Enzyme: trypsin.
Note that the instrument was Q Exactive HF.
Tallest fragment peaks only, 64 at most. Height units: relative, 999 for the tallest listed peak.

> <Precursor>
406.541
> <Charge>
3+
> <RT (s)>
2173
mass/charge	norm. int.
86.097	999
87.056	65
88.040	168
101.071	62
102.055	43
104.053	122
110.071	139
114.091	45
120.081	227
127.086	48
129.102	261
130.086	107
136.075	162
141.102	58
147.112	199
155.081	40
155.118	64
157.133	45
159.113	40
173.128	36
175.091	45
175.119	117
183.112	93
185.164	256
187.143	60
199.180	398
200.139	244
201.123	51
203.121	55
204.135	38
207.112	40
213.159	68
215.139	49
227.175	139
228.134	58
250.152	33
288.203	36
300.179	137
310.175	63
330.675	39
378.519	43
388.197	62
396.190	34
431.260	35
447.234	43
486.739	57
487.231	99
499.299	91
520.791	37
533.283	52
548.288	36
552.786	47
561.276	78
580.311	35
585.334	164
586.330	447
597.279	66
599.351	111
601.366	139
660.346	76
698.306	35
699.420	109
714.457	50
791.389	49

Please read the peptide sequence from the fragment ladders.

Charge 3+ and m/z 406.541 put the neutral mass of the precursor at 1216.601 Da.

The y ladder begins at 19.018 (water plus a proton) and is read from the C-terminus:
y1 147.112: +128.094 = K
y2 310.175: +163.063 = Y
y3 447.234: +137.059 = H
y4 561.276: +114.042 = N
y5 660.346: +99.070 = V
y6 791.389: +131.043 = M
The gap from the last y ion to the whole peptide (MH+) is 426.22, which corresponds to an unresolved gap

Partial sequence: {426.22}MVNHYK.

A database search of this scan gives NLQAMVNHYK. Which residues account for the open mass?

426.22 = NLQA (calculated 426.223)
The whole peptide comes to 1216.602 Da, against 1216.601 measured.

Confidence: 0.99
Peak annotations:
86.097  imm. L/I
129.102  y1-H2O
200.139  a2
147.112  y1
136.075  imm. Y
110.071  imm. H
104.053  imm. M
130.086  y1-NH3
487.231  y8-NH3++
561.276  y4
660.346  y5
87.056  a1
310.175  y2
101.071  imm. Q
228.134  b2
791.389  y6
447.234  y3
330.675  y5++